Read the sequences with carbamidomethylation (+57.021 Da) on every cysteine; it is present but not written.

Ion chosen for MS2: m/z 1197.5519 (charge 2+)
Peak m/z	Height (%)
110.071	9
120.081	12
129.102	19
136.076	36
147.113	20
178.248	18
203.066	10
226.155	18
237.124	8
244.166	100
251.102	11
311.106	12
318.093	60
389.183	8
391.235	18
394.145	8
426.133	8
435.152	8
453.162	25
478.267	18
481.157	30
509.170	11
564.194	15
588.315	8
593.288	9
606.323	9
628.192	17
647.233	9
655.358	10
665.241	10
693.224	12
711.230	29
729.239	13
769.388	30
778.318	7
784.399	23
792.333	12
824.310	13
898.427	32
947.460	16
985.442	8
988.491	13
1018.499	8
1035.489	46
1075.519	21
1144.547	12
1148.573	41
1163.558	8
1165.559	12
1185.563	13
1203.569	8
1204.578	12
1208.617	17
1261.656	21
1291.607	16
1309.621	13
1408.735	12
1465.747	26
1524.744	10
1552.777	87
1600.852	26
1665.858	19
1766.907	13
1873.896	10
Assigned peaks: 147.113: y1, 244.166: y2, 391.235: y3, 478.267: y4, 606.323: y5, 769.388: y6, 898.427: y7, 1035.489: y8, 1148.573: y9, 1261.656: y10, 1408.735: y11, 1465.747: y12, 1552.777: y13, 1665.858: y14, 1766.907: y15, 203.066: b2, 318.093: b3, 481.157: b4, 628.192: b5, 729.239: b6, 129.102: y1-H2O, 226.155: y2-H2O, 588.315: y5-H2O, 564.194: b5-CH4SO, 665.241: b6-CH4SO, 711.230: b6-H2O, 824.310: b7-H2O, 453.162: a4, 1165.559: precursor-CH4SO(2+), 311.106: YM[Oxidation] internal, 426.133: DYM[Oxidation] internal, 110.071: immonium H, 120.081: immonium F, 136.076: immonium Y
Potential peptides:
* SDDYM[Oxidation]TISGFILHEYQSFPK (confidence 99%)
Modifications: oxidation on M5; Formula: C109H156N24O35S; Theoretical neutral mass: 2393.0886 Da; Error: +0.3 ppm; Intensity explained: 70%; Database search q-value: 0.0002; Precursor neutral mass: 2393.089 Da; Peptide ends: one end was not made by the enzyme; Order not shown by the fragments: S1-D2

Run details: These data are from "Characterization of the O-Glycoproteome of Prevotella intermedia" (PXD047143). The sample originates from Prevotella intermedia ATCC 25611 = DSM 20706. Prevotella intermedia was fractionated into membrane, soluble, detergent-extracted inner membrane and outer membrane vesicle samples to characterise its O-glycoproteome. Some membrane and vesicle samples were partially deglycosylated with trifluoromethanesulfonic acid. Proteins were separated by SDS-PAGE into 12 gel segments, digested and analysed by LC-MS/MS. Conditions of this sample: strain: ATCC 25611. Cleavage enzyme: trypsin. Recorded on Orbitrap Fusion Lumos.